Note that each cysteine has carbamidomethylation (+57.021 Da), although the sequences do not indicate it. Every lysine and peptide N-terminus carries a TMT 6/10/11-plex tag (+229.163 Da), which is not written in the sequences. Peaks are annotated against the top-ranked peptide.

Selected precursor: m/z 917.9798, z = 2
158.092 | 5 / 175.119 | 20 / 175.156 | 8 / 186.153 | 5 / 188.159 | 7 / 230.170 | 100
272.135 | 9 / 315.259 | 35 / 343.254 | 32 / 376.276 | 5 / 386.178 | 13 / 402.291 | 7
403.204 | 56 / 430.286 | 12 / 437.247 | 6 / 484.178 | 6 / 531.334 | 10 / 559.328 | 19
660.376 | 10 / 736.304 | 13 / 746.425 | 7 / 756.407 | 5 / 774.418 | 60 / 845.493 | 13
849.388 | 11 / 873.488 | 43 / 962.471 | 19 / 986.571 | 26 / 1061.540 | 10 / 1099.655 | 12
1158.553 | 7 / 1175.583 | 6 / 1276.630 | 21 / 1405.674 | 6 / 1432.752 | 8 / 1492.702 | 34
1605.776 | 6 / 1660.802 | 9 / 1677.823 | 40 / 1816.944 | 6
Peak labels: whole tag 230.170, b5 774.418, y3 403.204, b6 873.488, a1 315.259, y13 1492.702, b1 343.254, b7 986.571, y11 1276.630, y1 175.119, y8 962.471, b3 559.328, y3-NH3 386.178, a6 845.493, y6 736.304, b2 430.286, b8 1099.655, y7 849.388, y9 1061.540, a3 531.334, b4 660.376, y2-NH3 272.135, b11 1432.752, a5 746.425, y10-NH3 1158.553, a2 402.291, y10 1175.583, y12 1405.674, y1-NH3 158.092, b5-H2O 756.407
ID: ISETNVILSMDNNR (confidence 99%)
Elemental formula: C73[13C]4H132N21[15N]O27S | Calculated mass: 1833.9458 Da | Bonds covered: 10 of 13 | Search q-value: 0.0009 | Measured neutral mass: 1833.945 Da

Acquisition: The biological material was derived from Mus musculus. Sample conditions: strain: C57BL/6J; genotype: wild type. Protease used: trypsin. Spectra from Orbitrap Fusion Lumos.